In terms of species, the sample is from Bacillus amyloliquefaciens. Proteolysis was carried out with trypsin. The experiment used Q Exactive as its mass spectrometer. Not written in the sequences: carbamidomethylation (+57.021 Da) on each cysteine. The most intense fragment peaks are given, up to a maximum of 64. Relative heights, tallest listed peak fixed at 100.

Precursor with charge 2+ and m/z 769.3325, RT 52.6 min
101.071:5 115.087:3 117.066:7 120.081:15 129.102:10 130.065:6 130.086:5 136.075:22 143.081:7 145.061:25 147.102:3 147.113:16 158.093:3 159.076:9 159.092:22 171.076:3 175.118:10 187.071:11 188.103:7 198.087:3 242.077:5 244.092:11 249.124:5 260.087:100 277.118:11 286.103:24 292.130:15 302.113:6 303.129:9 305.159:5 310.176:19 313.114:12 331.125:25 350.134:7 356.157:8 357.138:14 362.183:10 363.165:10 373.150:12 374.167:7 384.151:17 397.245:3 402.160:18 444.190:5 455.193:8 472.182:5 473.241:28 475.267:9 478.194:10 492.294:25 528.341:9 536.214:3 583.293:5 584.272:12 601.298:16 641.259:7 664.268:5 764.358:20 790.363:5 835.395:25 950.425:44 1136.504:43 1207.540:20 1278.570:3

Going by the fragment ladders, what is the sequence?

With m/z 769.3325 and charge 2+, the precursor has a neutral mass of 1536.650 Da.

With water plus a proton (19.018) as the starting point, the y ladder from the C-terminus reads:
y1 147.113: +128.095 = K
y2 310.176: +163.063 = Y
y3 473.241: +163.065 = Y
y4 601.298: +128.057 = Q
y5 764.358: +163.060 = Y
y6 835.395: +71.037 = A
y7 950.425: +115.030 = D
y8 1136.504: +186.079 = W
y9 1207.540: +71.036 = A
y10 1278.570: +71.030 = A
From the last y ion to the whole peptide (MH+): 259.09 = a gap that could be C(+57.02) + V, or M + Q

Take a proton (1.007) as the start and read the b series from the N-terminus:
b2 145.061: +144.054 = a gap that could be G + S
b3 260.087: +115.026 = D
b4 331.125: +71.038 = A
b5 402.160: +71.035 = A

Combined: <144.054>DAAWDAYQYYK. These steps give only the mass of each gap.

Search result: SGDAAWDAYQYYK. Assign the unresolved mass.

144.054: SG, 144.053 by calculation
Its calculated mass is 1536.652 Da, and the precursor gives 1536.650.

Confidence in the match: secure
Fragment assignments: y1 147.11; y2 310.18; y3 473.24; y4 601.30; y5 764.36; y6 835.40; y7 950.43; y8 1136.50; y9 1207.54; y10 1278.57; b2 145.06; b3 260.09; b4 331.13; b5 402.16; y1-H2O 129.10; y1-NH3 130.09; y4-NH3 584.27; b3-H2O 242.08; b4-H2O 313.11; b5-H2O 384.15; a2 117.07; a4 303.13; a5 374.17; int(AA-CO) 115.09; int(AA) 143.08; int(DA-CO) 159.08; int(DA) 187.07; int(GDA) 244.09; int(YQ) 292.13; int(WD) 302.11; int(DAY) 350.13; int(AYQ) 363.17; int(AWD) 373.15; int(DAAW) 444.19; int(YQY) 455.19; int(DAYQ) 478.19; int(WDAY) 536.21; immonium Q 101.07; immonium Y 136.08; immonium W 159.09